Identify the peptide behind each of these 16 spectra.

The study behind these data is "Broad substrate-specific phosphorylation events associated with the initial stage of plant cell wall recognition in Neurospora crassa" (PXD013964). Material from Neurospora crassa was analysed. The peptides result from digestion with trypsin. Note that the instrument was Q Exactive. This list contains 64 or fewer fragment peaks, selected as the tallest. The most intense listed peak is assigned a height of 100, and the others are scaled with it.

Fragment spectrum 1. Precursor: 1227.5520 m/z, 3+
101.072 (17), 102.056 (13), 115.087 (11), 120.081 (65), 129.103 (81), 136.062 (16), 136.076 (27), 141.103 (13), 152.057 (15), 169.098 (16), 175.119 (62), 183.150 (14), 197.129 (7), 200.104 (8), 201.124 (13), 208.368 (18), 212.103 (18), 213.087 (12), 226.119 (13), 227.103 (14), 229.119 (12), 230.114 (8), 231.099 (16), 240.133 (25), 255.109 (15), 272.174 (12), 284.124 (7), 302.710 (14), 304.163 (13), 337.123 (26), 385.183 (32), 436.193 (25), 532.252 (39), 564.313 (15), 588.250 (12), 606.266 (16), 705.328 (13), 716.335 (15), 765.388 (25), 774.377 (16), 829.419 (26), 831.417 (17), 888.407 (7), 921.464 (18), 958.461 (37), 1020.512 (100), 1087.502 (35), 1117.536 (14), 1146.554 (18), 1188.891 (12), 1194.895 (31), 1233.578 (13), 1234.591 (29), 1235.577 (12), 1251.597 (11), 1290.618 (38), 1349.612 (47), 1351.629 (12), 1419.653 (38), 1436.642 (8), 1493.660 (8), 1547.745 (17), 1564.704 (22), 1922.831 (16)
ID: (ac)-ADRFPSLEEFDSGAQTEIKEGSGS(ph)PSASNFLER
Confidence in the match: 98%
Elemental formula: C154H235N42O61P | Share of listed intensity explained: 64% | Measured neutral mass: 3679.634 Da
Marked peaks:
101.07 Q immonium
102.06 E immonium
120.08 F immonium
175.12 y1
200.10 internal AQ
201.12 internal SL
212.10 internal QT-H2O
213.09 internal TE-H2O
230.11 internal QT
231.10 internal TE
304.16 y2
385.18 b3
532.25 b4
564.31 y4
716.34 b6
765.39 y6
774.38 y15-H3PO4++
829.42 b7
888.41 b16-H2O++
958.46 b8
1020.51 y9
1087.50 b9
1117.54 y22-H3PO4++
1146.55 y11-H3PO4
1194.90 precursor-H3PO4+++
1233.58 y12-H3PO4
1234.59 b10
1290.62 y13-H3PO4
1349.61 b11
1419.65 y14-H3PO4
1436.64 b12
1493.66 b13
1547.75 y15-H3PO4
1564.70 b14
1922.83 b17

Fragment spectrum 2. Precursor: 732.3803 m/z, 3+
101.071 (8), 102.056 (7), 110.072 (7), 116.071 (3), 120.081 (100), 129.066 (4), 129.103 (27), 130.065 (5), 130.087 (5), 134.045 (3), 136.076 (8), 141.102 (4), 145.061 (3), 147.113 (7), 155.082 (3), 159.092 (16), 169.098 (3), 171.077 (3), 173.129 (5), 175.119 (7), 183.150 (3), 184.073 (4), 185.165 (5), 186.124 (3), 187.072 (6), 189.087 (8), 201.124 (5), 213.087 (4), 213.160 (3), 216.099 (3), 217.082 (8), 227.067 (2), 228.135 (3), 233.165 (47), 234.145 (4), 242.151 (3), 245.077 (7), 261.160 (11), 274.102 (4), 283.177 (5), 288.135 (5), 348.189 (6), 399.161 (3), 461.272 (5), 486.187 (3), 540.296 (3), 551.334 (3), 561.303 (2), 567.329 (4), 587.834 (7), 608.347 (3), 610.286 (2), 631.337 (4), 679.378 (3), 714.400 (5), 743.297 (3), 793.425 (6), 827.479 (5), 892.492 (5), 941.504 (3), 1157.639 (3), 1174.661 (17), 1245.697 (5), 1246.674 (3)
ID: FLSGEETWAPGKVNAFLNSK
Confidence in the match: 99%
Elemental formula: C101H151N25O30 | Share of listed intensity explained: 71% | Measured neutral mass: 2194.119 Da
Marked peaks:
102.06 E immonium
120.08 F immonium
129.10 y1-H2O
130.09 y1-NH3
141.10 internal AP-CO
145.06 internal SG
147.11 y1
155.08 internal PG
159.09 W immonium
169.10 internal AP
173.13 internal LS-CO
186.12 internal GK
187.07 internal GE
201.12 internal LS
228.14 internal LN
233.17 a2
234.15 y2
261.16 b2
274.10 internal SGE
283.18 internal PGK
288.14 internal TW
348.19 b3
461.27 y4
567.33 internal PGKVNA
587.83 y11++
608.35 y5
679.38 y6
793.43 y7
892.49 y8
1157.64 y11-NH3
1174.66 y11
1245.70 y12

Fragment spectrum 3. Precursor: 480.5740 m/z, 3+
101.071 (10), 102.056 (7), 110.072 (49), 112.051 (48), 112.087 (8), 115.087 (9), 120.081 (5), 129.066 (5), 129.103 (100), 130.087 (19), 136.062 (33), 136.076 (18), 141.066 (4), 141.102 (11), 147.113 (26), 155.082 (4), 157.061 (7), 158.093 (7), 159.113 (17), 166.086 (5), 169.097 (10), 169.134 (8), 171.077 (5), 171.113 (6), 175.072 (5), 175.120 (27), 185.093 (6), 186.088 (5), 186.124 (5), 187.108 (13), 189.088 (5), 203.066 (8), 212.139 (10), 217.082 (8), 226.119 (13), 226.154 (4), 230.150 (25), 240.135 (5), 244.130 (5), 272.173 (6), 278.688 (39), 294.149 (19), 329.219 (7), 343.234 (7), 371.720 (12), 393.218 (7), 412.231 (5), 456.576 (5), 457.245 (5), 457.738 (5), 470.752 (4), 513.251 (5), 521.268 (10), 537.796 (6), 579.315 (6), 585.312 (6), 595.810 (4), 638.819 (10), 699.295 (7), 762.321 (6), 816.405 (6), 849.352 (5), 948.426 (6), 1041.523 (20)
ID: VSDSTDKQSVVM(ox)K
Confidence in the match: 99%
Elemental formula: C58H102N16O24S | Share of listed intensity explained: 34% | Measured neutral mass: 1438.700 Da
Marked peaks:
101.07 Q immonium
129.10 y1-H2O
130.09 y1-NH3
147.11 y1
159.11 a2
169.10 b2-H2O
187.11 b2
230.15 y2-CH4SO
294.15 y2
329.22 y3-CH4SO
393.22 y3
579.32 y5
948.43 b9

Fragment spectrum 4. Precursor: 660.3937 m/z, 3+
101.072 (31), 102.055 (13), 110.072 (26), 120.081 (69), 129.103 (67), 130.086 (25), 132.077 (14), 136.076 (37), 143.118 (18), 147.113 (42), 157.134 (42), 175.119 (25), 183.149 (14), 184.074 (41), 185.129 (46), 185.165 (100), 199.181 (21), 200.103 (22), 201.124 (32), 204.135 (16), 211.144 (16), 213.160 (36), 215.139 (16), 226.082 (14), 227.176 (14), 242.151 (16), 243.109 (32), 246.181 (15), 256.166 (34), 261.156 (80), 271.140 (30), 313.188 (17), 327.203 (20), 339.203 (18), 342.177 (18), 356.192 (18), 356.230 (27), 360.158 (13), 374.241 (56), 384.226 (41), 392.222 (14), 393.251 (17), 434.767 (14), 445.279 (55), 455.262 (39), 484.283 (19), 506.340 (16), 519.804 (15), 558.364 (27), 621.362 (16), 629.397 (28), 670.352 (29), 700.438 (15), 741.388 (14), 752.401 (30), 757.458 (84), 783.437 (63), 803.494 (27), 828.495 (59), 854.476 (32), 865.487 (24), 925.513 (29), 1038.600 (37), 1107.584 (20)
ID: LGNKEQLIAALAGAAIAIGGK
Confidence in the match: 99%
Elemental formula: C88H155N25O26 | Share of listed intensity explained: 49% | Measured neutral mass: 1978.159 Da
Marked peaks:
101.07 Q immonium
102.06 E immonium
129.10 y1-H2O
130.09 y1-NH3
143.12 a2
147.11 y1
200.10 internal AGA
204.14 y2
242.15 internal LAG
256.17 internal IAA
261.16 y3
271.14 internal AGAA
313.19 internal ALAG
327.20 internal AALA
356.23 y4-H2O
374.24 y4
392.22 b7++
445.28 y5
484.28 b9++
519.80 b10++
558.36 y6
629.40 y7
670.35 b6
700.44 y8
757.46 y9
783.44 b7
828.50 y10
1038.60 b10

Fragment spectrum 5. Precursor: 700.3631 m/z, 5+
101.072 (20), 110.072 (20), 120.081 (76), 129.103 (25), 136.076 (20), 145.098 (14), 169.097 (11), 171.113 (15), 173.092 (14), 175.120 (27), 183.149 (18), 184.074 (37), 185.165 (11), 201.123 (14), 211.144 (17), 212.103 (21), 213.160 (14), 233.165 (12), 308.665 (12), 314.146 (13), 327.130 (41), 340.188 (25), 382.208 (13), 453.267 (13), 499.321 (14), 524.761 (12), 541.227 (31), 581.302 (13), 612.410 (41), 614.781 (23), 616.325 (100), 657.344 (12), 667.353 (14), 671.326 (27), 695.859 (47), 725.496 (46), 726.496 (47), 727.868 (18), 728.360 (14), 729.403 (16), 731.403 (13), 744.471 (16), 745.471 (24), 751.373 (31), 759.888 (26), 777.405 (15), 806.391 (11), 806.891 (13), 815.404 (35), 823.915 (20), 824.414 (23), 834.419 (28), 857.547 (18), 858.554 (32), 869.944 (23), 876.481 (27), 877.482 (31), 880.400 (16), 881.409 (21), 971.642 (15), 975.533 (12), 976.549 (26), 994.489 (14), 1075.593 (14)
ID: TADDFKNDAIHLLVNALQQGTALFSPEEQRR
Confidence in the match: 90%
Elemental formula: C152H241N45O50 | Share of listed intensity explained: 36% | Measured neutral mass: 3496.779 Da
Marked peaks:
101.07 Q immonium
110.07 H immonium
120.08 F immonium
145.10 a2
173.09 b2
175.12 y1
314.15 internal QQG
524.76 y8++
581.30 y9++
614.78 b11++
667.35 y11++
671.33 b12++
695.86 y12++
727.87 b13++
751.37 y13-NH3++
759.89 y13++
777.41 b14++
815.40 y14-NH3++
823.92 y14++
824.41 y14++ isotope
834.42 b15++
869.94 b16++

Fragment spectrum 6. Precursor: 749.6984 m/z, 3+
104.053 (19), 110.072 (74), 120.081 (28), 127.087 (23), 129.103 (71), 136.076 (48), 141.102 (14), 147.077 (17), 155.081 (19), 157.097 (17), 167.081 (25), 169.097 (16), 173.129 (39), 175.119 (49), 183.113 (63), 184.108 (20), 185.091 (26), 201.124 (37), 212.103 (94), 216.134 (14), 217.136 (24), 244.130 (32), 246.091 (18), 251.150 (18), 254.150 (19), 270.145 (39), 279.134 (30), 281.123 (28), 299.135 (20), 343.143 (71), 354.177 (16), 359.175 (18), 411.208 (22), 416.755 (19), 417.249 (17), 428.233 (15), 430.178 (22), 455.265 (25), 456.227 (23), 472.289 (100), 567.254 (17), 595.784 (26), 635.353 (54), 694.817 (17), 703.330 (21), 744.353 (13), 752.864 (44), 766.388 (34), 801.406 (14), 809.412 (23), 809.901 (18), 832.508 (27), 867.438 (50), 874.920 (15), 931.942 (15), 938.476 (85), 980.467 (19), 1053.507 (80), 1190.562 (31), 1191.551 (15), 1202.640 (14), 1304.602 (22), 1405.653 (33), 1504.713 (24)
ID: LSSPNMIVTNHDATMYPSLR
Confidence in the match: 99%
Elemental formula: C96H155N27O31S2 | Share of listed intensity explained: 74% | Measured neutral mass: 2246.073 Da
Marked peaks:
104.05 M immonium
110.07 H immonium
136.08 Y immonium
157.10 internal SP-CO
167.08 internal SP-H2O
173.13 a2
175.12 y1
183.11 b2-H2O
184.11 internal PN-CO
185.09 internal SP
201.12 b2
212.10 internal PN
246.09 internal NM
270.15 b3-H2O
281.12 internal SPN-H2O
299.14 internal SPN
343.14 internal PNM
359.18 internal NMI
430.18 internal SPNM
455.27 y4-NH3
456.23 internal PNMI
472.29 y4
595.78 y10++
635.35 y5
694.82 y12-NH3++
703.33 y12++
744.35 y13-NH3++
752.86 y13++
766.39 y6
809.41 y14++
867.44 y7
874.92 y15++
931.94 y16++
938.48 y8
980.47 b18++
1053.51 y9
1190.56 y10
1304.60 y11
1405.65 y12
1504.71 y13

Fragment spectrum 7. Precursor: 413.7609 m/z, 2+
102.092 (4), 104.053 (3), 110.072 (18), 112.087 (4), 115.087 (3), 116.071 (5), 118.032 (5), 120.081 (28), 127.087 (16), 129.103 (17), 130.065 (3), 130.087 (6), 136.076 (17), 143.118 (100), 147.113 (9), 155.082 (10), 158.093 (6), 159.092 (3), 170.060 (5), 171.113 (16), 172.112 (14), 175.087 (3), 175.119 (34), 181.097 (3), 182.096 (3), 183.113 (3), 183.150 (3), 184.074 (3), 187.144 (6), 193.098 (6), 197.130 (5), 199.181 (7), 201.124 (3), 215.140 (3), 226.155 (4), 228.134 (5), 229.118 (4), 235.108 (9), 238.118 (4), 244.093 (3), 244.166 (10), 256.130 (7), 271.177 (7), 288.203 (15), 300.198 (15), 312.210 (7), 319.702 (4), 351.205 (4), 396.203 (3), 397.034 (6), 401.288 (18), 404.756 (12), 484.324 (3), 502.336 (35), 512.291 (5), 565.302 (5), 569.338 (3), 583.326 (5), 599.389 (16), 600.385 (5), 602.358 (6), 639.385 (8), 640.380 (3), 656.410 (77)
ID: GIGPTLLR
Confidence in the match: 99%
Elemental formula: C37H67N11O10 | Share of listed intensity explained: 62% | Measured neutral mass: 825.507 Da
Marked peaks:
112.09 R-NH3 immonium
127.09 internal GP-CO
143.12 a2
155.08 internal GP
158.09 y1-NH3
171.11 b2
175.12 y1
187.14 internal TL-CO
197.13 internal TL-H2O
215.14 internal TL
228.13 b3
238.12 internal GPT-H2O
256.13 internal GPT
271.18 y2-NH3
288.20 y2
300.20 y5++
319.70 y6-H2O++
401.29 y3
404.76 precursor-H2O++
484.32 y4-H2O
502.34 y4
599.39 y5
639.39 y6-NH3
656.41 y6

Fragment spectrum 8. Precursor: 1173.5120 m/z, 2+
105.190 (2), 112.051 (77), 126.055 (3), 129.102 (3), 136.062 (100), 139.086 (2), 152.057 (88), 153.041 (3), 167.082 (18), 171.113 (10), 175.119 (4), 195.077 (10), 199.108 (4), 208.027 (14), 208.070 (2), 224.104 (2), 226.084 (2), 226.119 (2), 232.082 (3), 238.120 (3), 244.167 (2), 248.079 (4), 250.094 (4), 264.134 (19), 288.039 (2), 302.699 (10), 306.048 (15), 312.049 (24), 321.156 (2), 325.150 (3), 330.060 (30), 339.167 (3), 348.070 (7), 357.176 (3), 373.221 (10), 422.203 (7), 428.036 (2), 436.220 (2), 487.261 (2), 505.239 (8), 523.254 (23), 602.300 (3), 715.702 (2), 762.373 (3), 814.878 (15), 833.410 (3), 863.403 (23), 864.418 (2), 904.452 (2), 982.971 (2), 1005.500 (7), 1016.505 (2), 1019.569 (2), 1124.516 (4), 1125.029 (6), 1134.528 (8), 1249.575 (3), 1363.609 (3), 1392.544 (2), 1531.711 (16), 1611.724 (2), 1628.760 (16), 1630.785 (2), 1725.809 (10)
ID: TPTGPS(ph)PPPANDETAASSTNPTR
Confidence in the match: 95%
Elemental formula: C93H149N28O41P | Share of listed intensity explained: 26% | Measured neutral mass: 2345.009 Da
Marked peaks:
171.11 a2
175.12 y1
199.11 b2
339.17 b4-H2O
357.18 b4
373.22 y3
436.22 b5-H2O
487.26 y4
523.25 b6-H3PO4
762.37 y7
814.88 y16++
833.41 y8
863.40 y17++
904.45 y9
1005.50 y10
1124.52 precursor-H3PO4++
1134.53 y11
1249.58 y12
1363.61 y13
1531.71 y15
1611.72 y16-NH3
1628.76 y16
1725.81 y17

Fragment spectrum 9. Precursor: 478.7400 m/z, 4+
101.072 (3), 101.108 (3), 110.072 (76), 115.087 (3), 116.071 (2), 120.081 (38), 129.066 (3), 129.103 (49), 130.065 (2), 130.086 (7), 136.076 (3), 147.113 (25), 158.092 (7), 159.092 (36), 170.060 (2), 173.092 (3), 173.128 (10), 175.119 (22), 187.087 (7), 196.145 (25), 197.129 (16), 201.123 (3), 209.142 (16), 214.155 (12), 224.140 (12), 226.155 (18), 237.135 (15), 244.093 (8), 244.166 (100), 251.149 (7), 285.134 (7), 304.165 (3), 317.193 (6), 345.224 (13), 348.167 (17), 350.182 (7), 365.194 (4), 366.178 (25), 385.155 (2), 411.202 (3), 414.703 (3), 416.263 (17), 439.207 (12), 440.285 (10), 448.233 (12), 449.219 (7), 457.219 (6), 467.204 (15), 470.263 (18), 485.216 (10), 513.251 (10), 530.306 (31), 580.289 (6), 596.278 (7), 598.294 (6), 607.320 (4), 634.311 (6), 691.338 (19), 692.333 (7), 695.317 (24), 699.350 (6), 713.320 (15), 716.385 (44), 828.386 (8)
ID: HVETFKDQVHGWMAAR
Confidence in the match: 99%
Elemental formula: C85H126N26O23S | Share of listed intensity explained: 36% | Measured neutral mass: 1910.931 Da
Marked peaks:
101.07 Q immonium
101.11 K immonium
110.07 H immonium
120.08 F immonium
158.09 y1-NH3
159.09 W immonium
175.12 y1
209.14 a2
237.14 b2
317.19 y3
348.17 b3-H2O
365.19 internal QVH
366.18 b3
414.70 y7++
448.23 y4
449.22 b4-H2O
596.28 b5-H2O
634.31 y5
691.34 y6
828.39 y7

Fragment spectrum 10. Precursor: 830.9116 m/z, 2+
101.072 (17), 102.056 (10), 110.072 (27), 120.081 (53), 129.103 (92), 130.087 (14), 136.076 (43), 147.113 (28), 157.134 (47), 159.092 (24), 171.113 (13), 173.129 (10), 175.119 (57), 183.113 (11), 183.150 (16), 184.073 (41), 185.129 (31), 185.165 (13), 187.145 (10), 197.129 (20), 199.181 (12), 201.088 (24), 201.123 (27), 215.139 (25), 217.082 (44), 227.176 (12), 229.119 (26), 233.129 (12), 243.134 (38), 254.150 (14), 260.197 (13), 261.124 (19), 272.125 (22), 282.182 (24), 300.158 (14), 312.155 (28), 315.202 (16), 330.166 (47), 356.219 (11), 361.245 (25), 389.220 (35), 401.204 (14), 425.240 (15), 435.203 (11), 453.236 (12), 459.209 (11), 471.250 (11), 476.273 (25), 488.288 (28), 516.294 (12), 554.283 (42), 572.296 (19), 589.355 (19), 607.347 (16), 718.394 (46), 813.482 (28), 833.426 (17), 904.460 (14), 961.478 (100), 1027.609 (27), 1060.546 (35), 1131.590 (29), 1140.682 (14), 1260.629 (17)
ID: TDLAEAVGADLAVMER
Confidence in the match: 99%
Elemental formula: C69H117N19O26S | Share of listed intensity explained: 31% | Measured neutral mass: 1659.809 Da
Marked peaks:
102.06 E immonium
175.12 y1
217.08 b2
272.13 internal AEA
300.16 internal DLA
312.16 b3-H2O
330.17 b3
401.20 b4
435.20 y3
718.39 y6
833.43 y7
904.46 y8
961.48 y9
1060.55 y10
1131.59 y11
1260.63 y12

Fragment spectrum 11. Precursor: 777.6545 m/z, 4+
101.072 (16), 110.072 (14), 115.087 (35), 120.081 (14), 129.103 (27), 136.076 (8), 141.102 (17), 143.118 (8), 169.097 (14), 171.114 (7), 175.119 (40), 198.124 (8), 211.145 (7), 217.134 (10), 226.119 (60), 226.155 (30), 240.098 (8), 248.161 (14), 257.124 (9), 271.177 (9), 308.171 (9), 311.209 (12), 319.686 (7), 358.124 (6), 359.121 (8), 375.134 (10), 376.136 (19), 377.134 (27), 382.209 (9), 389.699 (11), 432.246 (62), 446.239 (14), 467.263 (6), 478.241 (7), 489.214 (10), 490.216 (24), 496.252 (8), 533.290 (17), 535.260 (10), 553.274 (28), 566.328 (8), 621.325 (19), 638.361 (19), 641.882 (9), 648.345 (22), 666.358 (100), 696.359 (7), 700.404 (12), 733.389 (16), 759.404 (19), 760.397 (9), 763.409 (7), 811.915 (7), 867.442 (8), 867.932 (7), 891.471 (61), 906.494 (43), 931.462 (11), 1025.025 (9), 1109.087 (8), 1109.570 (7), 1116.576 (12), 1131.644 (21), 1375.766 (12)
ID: TGTVHGIPQPAGLQQC(cam)SPFPKPLYTPSTK
Confidence in the match: 99%
Elemental formula: C140H219N37O41S | Share of listed intensity explained: 70% | Measured neutral mass: 3106.589 Da
Marked peaks:
101.07 Q immonium
110.07 H immonium
120.08 F immonium
129.10 y1-H2O
136.08 Y immonium
141.10 internal PA-CO
143.12 internal GI-CO
169.10 internal PA
171.11 internal GI
198.12 internal PQ-CO
211.15 internal IP
226.12 internal PQ
226.16 internal PK
248.16 y2
257.12 internal QQ
308.17 internal HGI
382.21 b8++
432.25 y4
446.24 b9++
467.26 internal PAGLQ
478.24 b5-H2O
496.25 b5
533.29 y5
535.26 b6-H2O
553.27 b6
566.33 y10++
638.36 a7
648.35 b7-H2O
666.36 b7
696.36 y6
700.40 internal PKPLYT
763.41 b8
811.92 y14++
891.47 b9
906.49 y8
931.46 y16-NH3++
1025.03 y18++
1116.58 b12
1131.64 y10
1375.77 y12

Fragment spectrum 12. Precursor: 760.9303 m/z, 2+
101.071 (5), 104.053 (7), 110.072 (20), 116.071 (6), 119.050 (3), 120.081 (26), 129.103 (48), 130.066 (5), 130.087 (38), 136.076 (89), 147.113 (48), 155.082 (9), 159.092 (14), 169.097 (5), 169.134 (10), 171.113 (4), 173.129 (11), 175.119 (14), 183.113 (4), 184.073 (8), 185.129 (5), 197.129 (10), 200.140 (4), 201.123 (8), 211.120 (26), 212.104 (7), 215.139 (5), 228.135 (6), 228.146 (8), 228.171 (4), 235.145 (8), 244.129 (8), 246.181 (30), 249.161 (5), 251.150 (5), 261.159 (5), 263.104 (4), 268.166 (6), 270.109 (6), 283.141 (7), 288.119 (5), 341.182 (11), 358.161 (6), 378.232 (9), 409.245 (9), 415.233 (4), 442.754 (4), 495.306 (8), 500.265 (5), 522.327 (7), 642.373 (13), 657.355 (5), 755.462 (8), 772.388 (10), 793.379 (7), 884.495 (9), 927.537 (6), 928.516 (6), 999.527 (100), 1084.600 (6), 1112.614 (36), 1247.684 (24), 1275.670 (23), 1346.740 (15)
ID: ARPGIFLEDLYVK
Confidence in the match: 99%
Elemental formula: C72H113N17O19 | Share of listed intensity explained: 69% | Measured neutral mass: 1519.846 Da
Marked peaks:
120.08 F immonium
129.10 y1-H2O
130.09 y1-NH3
136.08 Y immonium
147.11 y1
155.08 internal PG
171.11 internal GI
211.12 b2-NH3
228.15 b2
228.17 y2-H2O
246.18 y2
261.16 internal IF
268.17 internal PGI
358.16 internal LED
378.23 b7++
409.25 y3
415.23 internal PGIF
442.75 b8++
495.31 b5
500.27 b9++
522.33 y4
642.37 b6
755.46 b7
884.50 b8
999.53 b9
1112.61 b10
1247.68 a11
1275.67 b11

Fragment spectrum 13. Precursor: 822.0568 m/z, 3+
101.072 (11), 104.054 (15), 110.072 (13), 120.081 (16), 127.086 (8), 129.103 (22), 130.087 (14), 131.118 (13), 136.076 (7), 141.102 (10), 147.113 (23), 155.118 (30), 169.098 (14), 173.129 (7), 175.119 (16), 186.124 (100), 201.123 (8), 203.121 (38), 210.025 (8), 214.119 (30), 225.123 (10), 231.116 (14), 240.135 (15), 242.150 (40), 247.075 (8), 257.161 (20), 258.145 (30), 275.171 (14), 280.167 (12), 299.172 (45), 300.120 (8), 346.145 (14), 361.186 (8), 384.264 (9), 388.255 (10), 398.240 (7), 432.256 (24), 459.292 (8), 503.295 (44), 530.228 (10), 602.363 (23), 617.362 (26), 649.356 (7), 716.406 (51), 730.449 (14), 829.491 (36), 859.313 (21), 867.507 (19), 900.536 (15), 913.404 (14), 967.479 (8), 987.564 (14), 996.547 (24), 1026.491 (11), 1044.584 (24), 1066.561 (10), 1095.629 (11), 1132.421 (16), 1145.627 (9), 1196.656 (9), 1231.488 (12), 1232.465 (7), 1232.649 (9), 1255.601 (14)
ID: NVFSSNHGGNSMSTGSALNVAGSIR
Confidence in the match: 99%
Elemental formula: C100H162N34O37S | Share of listed intensity explained: 47% | Measured neutral mass: 2463.149 Da
Marked peaks:
104.05 M immonium
110.07 H immonium
120.08 F immonium
175.12 y1
186.12 a2
214.12 b2
240.14 internal GSI-H2O
258.15 internal GSI
299.17 internal ALN
361.19 b3
398.24 internal ALNV
432.26 y4
503.30 y5
602.36 y6
716.41 y7
829.49 y8
900.54 y9
987.56 y10
1044.58 y11
1145.63 y12
1232.65 y13

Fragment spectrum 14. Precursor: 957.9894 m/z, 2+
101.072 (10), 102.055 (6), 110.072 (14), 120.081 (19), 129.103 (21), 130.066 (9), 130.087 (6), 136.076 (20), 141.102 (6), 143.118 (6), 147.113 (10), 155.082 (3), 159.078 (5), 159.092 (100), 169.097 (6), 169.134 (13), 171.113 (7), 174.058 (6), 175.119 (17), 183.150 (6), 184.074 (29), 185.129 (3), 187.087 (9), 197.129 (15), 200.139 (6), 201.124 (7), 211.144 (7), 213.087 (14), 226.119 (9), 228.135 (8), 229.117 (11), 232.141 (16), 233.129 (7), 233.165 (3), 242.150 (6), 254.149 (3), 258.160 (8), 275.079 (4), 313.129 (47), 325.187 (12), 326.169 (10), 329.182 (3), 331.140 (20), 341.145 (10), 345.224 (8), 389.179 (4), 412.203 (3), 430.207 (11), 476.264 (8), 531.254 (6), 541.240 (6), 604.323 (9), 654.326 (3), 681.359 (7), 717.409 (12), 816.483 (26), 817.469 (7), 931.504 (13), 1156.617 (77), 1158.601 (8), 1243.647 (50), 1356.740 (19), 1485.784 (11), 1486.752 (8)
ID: GSWVELSPQDVLQMLGR
Confidence in the match: 99%
Elemental formula: C84H135N23O26S | Share of listed intensity explained: 63% | Measured neutral mass: 1913.964 Da
Marked peaks:
101.07 Q immonium
102.06 E immonium
143.12 internal LG-CO
159.09 W immonium
171.11 internal LG
175.12 y1
201.12 internal LS
226.12 internal PQ
229.12 internal VE
232.14 y2
242.15 internal LQ
313.13 b3-H2O
331.14 b3
341.15 internal PQD
345.22 y3
412.20 b4-H2O
430.21 b4
476.26 y4
541.24 b5-H2O
604.32 y5
654.33 b6-H2O
681.36 internal PQDVLQ
717.41 y6
816.48 y7
931.50 y8
1156.62 y10
1243.65 y11
1356.74 y12
1485.78 y13

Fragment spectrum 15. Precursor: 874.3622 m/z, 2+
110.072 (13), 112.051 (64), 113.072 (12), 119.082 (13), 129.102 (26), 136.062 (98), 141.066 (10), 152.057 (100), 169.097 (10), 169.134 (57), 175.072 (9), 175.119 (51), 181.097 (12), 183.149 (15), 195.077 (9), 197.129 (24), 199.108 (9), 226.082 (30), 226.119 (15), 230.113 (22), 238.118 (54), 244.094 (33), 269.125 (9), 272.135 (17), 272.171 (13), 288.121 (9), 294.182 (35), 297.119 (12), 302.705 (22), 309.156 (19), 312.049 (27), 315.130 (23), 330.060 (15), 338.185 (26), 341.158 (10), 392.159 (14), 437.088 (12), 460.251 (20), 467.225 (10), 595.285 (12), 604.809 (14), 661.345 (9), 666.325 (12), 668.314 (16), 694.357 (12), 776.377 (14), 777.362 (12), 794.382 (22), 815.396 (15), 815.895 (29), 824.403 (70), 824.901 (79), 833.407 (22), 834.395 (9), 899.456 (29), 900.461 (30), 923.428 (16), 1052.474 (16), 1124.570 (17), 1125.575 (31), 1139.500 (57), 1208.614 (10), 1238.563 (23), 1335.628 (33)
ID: SSS(ph)APVSEEQAQEYR
Confidence in the match: 90%
Elemental formula: C68H107N20O32P | Share of listed intensity explained: 24% | Measured neutral mass: 1746.710 Da
Marked peaks:
175.07 b2
175.12 y1
244.09 b3-H3PO4
315.13 b4-H3PO4
338.19 y2
467.23 y3
595.29 y4
666.33 y5
668.31 y11++
776.38 y6-H2O
777.36 y6-NH3
794.38 y6
923.43 y7
1052.47 y8
1139.50 y9
1238.56 y10
1335.63 y11

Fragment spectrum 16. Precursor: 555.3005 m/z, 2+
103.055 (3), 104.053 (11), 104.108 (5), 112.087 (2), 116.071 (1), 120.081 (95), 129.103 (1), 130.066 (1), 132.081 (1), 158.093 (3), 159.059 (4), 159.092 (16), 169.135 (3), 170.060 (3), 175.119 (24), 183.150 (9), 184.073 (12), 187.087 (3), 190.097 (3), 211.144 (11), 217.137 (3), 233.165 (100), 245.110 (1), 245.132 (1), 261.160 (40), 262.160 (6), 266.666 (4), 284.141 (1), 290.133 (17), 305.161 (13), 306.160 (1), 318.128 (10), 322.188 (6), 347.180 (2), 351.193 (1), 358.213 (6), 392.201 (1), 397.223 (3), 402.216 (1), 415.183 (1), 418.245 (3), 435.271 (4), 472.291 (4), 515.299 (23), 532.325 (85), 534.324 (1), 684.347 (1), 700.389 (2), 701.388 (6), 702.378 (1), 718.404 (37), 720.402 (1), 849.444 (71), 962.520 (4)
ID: FIMWPLFR
Confidence in the match: 99%
Elemental formula: C57H80N12O9S | Share of listed intensity explained: 90% | Measured neutral mass: 1108.586 Da
Marked peaks:
104.05 M immonium
112.09 R-NH3 immonium
120.08 F immonium
158.09 y1-NH3
159.09 W immonium
175.12 y1
183.15 internal PL-CO
211.14 internal PL
217.14 internal IM-CO
233.17 a2
245.13 internal IM
261.16 b2
266.67 y4++
284.14 internal WP
290.13 internal MW-CO
305.16 y2-NH3
318.13 internal MW
322.19 y2
351.19 y5-NH3++
358.21 internal PLF
392.20 b3
397.22 internal WPL
415.18 internal MWP
418.25 y3-NH3
435.27 y3
515.30 y4-NH3
532.33 y4
718.40 y5
849.44 y6
962.52 y7